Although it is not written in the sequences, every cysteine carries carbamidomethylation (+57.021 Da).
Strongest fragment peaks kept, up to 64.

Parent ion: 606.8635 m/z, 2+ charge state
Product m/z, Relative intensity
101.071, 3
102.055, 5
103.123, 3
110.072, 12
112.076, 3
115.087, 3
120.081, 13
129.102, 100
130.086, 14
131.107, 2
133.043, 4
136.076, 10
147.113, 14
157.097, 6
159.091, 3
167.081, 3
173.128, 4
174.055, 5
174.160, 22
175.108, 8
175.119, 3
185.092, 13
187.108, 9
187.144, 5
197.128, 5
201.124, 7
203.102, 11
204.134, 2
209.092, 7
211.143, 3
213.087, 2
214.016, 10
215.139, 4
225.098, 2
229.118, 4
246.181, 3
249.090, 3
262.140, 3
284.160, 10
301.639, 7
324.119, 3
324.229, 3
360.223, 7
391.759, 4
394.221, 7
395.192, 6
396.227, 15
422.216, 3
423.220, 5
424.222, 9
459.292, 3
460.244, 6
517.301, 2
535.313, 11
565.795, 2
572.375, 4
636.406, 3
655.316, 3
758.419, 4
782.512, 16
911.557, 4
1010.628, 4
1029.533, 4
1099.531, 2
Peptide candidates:
- TTVEPLLVNVK	confident
Modified residues: none; Theoretical neutral mass: 1211.7125 Da; Mass error: -0.1 ppm; Cleavages seen: 8 of 10; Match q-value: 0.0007; Source protein: Prothrombin (f2.S, Q6DFJ5)
Fragment annotation: [(102.055, "imm E"), (129.102, "y1-H2O"), (130.086, "y1-NH3"), (147.113, "y1"), (175.108, "a2"), (185.092, "b2-H2O"), (203.102, "b2"), (246.181, "y2"), (284.160, "b3-H2O"), (324.229, "int. PLL"), (360.223, "y3"), (391.759, "y7²⁺"), (459.292, "y4"), (572.375, "y5"), (636.406, "int. PLLVNV"), (782.512, "y7"), (911.557, "y8"), (1010.628, "y9")]

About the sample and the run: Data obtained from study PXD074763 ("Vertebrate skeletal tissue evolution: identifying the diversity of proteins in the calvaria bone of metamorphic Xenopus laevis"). Taxonomy: Xenopus laevis. Sample details: material: calvaria bone (frontoparietal); time: stage NF60 (metamorphic tadpole). Digestion was done with trypsin. Note that the data were acquired on Q Exactive HF-X with HCD fragmentation.